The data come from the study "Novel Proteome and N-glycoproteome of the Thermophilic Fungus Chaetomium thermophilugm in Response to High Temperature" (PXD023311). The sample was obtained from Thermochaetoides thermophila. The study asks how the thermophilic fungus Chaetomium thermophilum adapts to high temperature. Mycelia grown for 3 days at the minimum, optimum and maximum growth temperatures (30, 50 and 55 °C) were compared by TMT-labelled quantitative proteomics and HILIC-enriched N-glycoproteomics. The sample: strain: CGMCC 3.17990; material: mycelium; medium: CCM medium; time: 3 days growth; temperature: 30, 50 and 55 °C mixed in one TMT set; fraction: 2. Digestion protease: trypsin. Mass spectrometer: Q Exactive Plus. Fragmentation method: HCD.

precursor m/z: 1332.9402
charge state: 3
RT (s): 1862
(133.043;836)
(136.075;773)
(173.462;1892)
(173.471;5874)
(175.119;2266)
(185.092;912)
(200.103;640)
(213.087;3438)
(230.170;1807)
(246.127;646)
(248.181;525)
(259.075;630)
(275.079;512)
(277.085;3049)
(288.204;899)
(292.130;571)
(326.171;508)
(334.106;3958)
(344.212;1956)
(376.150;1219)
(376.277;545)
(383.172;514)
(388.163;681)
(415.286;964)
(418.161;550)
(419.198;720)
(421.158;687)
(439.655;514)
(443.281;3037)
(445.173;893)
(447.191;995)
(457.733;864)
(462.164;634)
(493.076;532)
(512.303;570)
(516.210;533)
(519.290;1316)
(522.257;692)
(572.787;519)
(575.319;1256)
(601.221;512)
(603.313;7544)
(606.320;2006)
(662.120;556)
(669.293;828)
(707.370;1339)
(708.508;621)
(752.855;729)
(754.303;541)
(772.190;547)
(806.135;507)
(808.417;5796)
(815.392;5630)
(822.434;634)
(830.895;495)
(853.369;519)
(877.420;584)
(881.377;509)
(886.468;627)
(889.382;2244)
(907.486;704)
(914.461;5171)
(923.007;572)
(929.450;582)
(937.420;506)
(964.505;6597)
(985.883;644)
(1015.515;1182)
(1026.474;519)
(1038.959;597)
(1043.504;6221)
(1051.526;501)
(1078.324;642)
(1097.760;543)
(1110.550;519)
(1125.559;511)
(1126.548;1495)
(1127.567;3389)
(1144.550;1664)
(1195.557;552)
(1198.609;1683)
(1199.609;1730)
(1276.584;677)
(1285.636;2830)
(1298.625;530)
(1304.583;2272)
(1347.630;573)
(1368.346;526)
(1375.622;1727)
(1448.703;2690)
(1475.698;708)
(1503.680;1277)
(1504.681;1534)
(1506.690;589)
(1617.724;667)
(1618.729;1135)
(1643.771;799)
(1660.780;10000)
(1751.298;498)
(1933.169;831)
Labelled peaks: 1660.780 is y16 | 603.313 is b3 | 964.505 is y10 | 1043.504 is b7 | 808.417 is y8 | 815.392 is b5 | 914.461 is b6 | 334.106 is int(M(+15.99)EG) | 213.087 is int(PD) | 1127.567 is y11 | 277.085 is int(M(+15.99)E) | 443.281 is b2 | 1285.636 is y13 | 1448.703 is y14 | 1304.583 is b9 | 175.119 is y1 | 606.320 is y6 | 344.212 is b1 | 230.170 is intact tag | 1199.609 is y12 isotope | 1375.622 is b10 | 1198.609 is y12 | 1144.550 is b8 | 1504.681 is b11 isotope | 1126.548 is b8-H2O | 707.370 is y7 | 519.290 is y5 | 1503.680 is b11 | 575.319 is a3 | 376.150 is int(PDY) | 1015.515 is a7 | 1618.729 is b12 isotope | 447.191 is int(IM(+15.99)EG) | 415.286 is a2 | 185.092 is int(PD-CO) | 288.204 is y2 | 133.043 is imm(C(cam)) | 1643.771 is y16-NH3 | 136.075 is imm(Y) | 907.486 is y9 | 421.158 is int(C(+57.02)IM(+15.99)) | 388.163 is int(NC(+57.02)I) | 1276.584 is a9 | 1617.724 is b12 | 200.103 is int(AQ) | 462.164 is int(ETC(+57.02)A) | 259.075 is int(M(+15.99)E-H2O) | 886.468 is a6 | 1347.630 is a10 | 292.130 is int(AYG) | 1026.474 is b7-NH3 | 275.079 is int(NC(+57.02)) | 326.171 is int(IPD) | 830.895 is y16++
Best match: (+229.16)-NVC(+57.02)PDVETC(+57.02)AQNC(+57.02)IM(+15.99)EGIPDYSAYGVTTSGSSLR
Confidence: 99%
Elemental formula: C162[13C]4H263N44[15N]O61S4 | Monoisotopic mass: 3995.7848 Da | Intensity explained: 76% | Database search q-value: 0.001 | Organism: Chaetomium thermophilum | Precursor neutral mass: 3995.799 Da